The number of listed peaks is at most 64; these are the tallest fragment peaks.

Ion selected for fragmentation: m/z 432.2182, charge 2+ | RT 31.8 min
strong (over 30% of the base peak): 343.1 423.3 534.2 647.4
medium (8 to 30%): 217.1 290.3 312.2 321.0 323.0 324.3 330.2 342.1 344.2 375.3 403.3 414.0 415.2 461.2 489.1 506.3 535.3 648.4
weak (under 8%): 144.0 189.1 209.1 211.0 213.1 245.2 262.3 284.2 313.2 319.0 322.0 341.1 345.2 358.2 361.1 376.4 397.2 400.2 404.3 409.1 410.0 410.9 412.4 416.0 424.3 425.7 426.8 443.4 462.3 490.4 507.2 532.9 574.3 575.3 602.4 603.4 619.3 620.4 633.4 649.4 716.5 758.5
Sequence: M(ox)NINDLK (tentative)
Fragment assignments: y5 (602.4) | y6 (716.5) | y3 or b3 (375.3) | b4 or y4 (489.1) | parent-18(2+) (423.3) | y5+i (603.4)

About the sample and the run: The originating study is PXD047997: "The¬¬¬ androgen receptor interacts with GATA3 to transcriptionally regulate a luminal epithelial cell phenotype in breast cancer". Source species: Homo sapiens. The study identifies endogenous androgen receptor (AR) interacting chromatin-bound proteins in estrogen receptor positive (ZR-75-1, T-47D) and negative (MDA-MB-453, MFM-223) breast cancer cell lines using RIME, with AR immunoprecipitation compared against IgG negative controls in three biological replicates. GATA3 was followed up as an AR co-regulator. Proteolysis: trypsin. MS instrument: LTQ Orbitrap Velos | fragmentation: CID. Fragment m/z values are accurate only to about 0.5.